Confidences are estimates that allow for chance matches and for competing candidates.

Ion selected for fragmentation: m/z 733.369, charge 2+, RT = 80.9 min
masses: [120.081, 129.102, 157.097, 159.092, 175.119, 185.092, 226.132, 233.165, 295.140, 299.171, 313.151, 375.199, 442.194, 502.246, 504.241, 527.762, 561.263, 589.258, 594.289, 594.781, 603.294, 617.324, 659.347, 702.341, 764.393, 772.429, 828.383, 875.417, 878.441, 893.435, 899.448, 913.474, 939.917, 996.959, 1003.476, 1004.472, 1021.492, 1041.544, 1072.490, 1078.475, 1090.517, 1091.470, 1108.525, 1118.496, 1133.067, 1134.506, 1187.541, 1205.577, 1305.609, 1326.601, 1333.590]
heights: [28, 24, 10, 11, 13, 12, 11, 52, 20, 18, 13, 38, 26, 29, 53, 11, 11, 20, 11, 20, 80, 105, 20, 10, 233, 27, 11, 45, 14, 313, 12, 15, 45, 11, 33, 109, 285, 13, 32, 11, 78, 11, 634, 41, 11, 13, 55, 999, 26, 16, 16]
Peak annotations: y1+ +R (175.119), y3+ +AE (375.199), y4+ +E (504.241), y5+ +L (617.324), y6+ +F (764.393), y7+ +E (893.435), y8+ +Q (1021.492), y9+ +S (1108.525), y10+ +P (1205.577), y10++ (603.294), b6+ (702.341), y7-H2O+ (875.417), y8-H2O+ (1003.476), y8-NH3+ (1004.472), y8-H2O++ (502.246), y9-H2O+ (1090.517), y10-H2O++ (594.289), y10-NH3++ (594.781), a2+ (233.165), PS-CO internal (157.097), PS internal (185.092), PSQ-H2O internal (295.140), PSQ internal (313.151), PSQE internal (442.194), PSQEF internal (589.258), Imm-F (120.081)
Best match: FIPSQEFLEAER
Confidence: very strong
Mods: none
Chemical formula: C67H100N16O21
Calculated monoisotopic mass: 1464.7249 Da
Share of listed intensity explained: 87%
Bonds covered: 9 of 11
From protein: SPARC-like protein 1 (Sparcl1, P70663)
Position in protein: 350-361
Protein's organism: Mus musculus
Peptide ends: one end was not made by the enzyme
Residues whose order the peaks leave open: F1-I2, A10-E11

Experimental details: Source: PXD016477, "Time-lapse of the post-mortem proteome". The sample was prepared from Mus musculus. Conditions of this sample: strain: CBB6F1; material: mandible (dentary); genotype: wild type; treatment: post-mortem at 21 °C; time: 24 h post-mortem. Proteins were cut into peptides with trypsin. Acquisition was done on Q Exactive.